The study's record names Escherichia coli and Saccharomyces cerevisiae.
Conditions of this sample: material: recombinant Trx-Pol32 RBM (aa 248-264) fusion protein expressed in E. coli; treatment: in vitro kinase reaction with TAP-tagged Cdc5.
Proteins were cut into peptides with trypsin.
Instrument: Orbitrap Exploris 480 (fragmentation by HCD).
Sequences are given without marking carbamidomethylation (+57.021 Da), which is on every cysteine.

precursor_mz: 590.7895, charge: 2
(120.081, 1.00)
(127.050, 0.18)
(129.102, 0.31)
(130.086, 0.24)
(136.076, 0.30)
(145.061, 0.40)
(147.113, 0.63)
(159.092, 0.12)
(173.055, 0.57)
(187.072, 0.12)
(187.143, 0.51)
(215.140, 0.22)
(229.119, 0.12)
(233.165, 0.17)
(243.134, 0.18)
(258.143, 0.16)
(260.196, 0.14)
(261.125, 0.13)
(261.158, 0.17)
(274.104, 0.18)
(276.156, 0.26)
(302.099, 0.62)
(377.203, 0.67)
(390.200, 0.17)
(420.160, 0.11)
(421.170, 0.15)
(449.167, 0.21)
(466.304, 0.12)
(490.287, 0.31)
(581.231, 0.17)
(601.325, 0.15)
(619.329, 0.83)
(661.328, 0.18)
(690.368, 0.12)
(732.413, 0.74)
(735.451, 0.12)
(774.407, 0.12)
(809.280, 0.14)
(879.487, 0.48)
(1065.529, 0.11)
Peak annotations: imm(F) at 120.081, y5+ at 619.329, y6+ at 732.413, y3+ at 377.203, y1+ at 147.113, b3+ at 302.099, b2+ at 173.055, internal-IT-CO at 187.143, y7+ at 879.487, a2+ at 145.061, y4+ at 490.287, y1-H2O+ at 129.102, y2+ at 276.156, y1-NH3+ at 130.086, internal-IT at 215.140, b4+ at 449.167, internal-IE at 243.134, a3+ at 274.104, internal-FI at 261.158, internal-FI-CO at 233.165, internal-EFI at 390.200, y2-H2O+ at 258.143, a4+ at 421.170, y5-H2O+ at 601.325, internal-GE at 187.072
Candidate peptides:
1. N(deam)GEFIEITEK (99%)
Calculated mass: 1179.5659 Da; Matched intensity: 81%; Backbone bonds with an ion: 8 of 9; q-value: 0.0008; From protein: Alkyl hydroperoxide reductase C (ahpC, P0AE10)